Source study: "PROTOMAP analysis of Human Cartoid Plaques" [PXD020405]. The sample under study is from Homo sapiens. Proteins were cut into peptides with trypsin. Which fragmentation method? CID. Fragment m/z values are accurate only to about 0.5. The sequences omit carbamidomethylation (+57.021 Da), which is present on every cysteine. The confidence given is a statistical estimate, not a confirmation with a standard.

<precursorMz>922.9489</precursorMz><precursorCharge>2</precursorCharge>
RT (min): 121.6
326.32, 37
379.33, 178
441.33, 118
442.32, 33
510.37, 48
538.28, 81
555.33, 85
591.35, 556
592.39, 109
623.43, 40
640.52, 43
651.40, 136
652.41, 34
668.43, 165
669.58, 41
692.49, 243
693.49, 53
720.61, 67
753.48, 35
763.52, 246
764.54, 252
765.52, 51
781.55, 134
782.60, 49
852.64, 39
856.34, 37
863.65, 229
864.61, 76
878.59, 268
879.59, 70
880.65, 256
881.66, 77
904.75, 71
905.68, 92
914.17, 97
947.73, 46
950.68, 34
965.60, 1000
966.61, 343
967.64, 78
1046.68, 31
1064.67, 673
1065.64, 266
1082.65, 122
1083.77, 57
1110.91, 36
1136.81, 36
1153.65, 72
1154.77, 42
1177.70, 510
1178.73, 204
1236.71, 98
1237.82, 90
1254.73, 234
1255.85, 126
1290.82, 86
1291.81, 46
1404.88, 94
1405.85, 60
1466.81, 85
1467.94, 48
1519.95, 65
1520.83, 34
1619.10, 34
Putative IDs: {"PEVDNLLVSDATPDGFR": "fairly confident"}
Modifications: none | Bond coverage: 11 of 16 | Protein match: Tenascin (TNC, P24821) | Protein positions: 1621-1637 | Organism: Homo sapiens | Measured neutral mass: 1843.883 Da | Peptide ends: one end was not made by the enzyme | Order taken from the database: P1-V3, P13-D14, G15-R17
Explained peaks:
m/z 326.32: b3
m/z 379.33: y3
m/z 441.33: b4
m/z 442.32: b4 M+1
m/z 538.28: b5-NH3
m/z 555.33: b5
m/z 591.35: y5
m/z 592.39: y5 M+1
m/z 640.52: a6
m/z 651.40: b6-NH3
m/z 652.41: b6-NH3 M+1
m/z 668.43: b6
m/z 669.58: b6 M+1
m/z 692.49: y6
m/z 693.49: y6 M+1
m/z 753.48: a7
m/z 763.52: y7 or b7-H2O
m/z 764.54: b7-NH3
m/z 765.52: b7-NH3 M+1
m/z 781.55: b7
m/z 782.60: b7 M+1
m/z 852.64: a8
m/z 863.65: b8-NH3
m/z 864.61: b8-NH3 M+1
m/z 878.59: y8
m/z 879.59: y8 M+1
m/z 880.65: b8
m/z 881.66: b8 M+1
m/z 914.17: precursor-H2O^2+
m/z 950.68: b9-NH3
m/z 965.60: y9
m/z 966.61: y9 M+1
m/z 967.64: b9
m/z 1046.68: y10-H2O
m/z 1064.67: y10
m/z 1082.65: b10
m/z 1083.77: b10 M+1
m/z 1136.81: b11-NH3
m/z 1153.65: b11
m/z 1154.77: b11 M+1
m/z 1177.70: y11
m/z 1178.73: y11 M+1
m/z 1236.71: b12-H2O
m/z 1237.82: b12-H2O M+1
m/z 1254.73: b12
m/z 1255.85: b12 M+1
m/z 1290.82: y12
m/z 1291.81: y12 M+1
m/z 1404.88: y13
m/z 1405.85: y13 M+1
m/z 1466.81: b14
m/z 1467.94: b14 M+1
m/z 1519.95: y14
m/z 1520.83: y14 M+1